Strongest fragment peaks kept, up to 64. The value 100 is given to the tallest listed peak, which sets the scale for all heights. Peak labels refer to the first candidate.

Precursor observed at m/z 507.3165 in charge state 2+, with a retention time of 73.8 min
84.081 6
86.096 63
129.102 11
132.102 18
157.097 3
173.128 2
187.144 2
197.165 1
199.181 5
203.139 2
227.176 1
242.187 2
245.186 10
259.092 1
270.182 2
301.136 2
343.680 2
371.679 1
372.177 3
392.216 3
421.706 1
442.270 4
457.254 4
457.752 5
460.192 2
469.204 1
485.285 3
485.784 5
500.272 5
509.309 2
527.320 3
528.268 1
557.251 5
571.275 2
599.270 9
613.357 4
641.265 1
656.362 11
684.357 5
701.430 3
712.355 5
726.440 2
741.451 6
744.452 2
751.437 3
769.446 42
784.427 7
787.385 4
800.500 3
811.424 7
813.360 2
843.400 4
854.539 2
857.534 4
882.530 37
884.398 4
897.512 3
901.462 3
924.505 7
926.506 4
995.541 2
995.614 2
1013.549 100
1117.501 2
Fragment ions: 132.10 y1 +L | 245.19 y2 +L | 744.45 y6 | 857.53 y7 +L | 157.10 b2 +GV | 270.18 b3 +L | 527.32 b5 +KE | 656.36 b6 +E | 769.45 b7 +I | 882.53 b8 +L | 227.18 y2-H2O | 726.44 y6-H2O | 509.31 b5-H2O | 751.44 b7-H2O | 129.10 a2 | 242.19 a3 | 741.45 a7 | 854.54 a8 | 259.09 internal EE | 372.18 internal EEI | 500.27 internal LKEE | 84.08 imm. K-NH3 | 86.10 imm. L/I
Match: GVLKEEILL (very high, 99%)
PTMs: none | Mass error: +1.6 ppm | Bonds covered: 6 of 8 | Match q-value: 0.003 | Protein: Adipose-secreted signaling protein (ADISSP, Q9GZN8) | Protein positions: 114-122 | Neutral mass: 1012.618 Da

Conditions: The sample comes from Homo sapiens. Sample details: run type: fraction series; strain: SK-N-MC expressing HLA-A*02:01; material: cells; health: Ewing sarcoma; treatment: untreated; extract: HLA class I peptides (bb7.2 immunoprecipitation); fraction: 8. The analysis was done without digesting the sample with a protease. Which instrument? Orbitrap Fusion.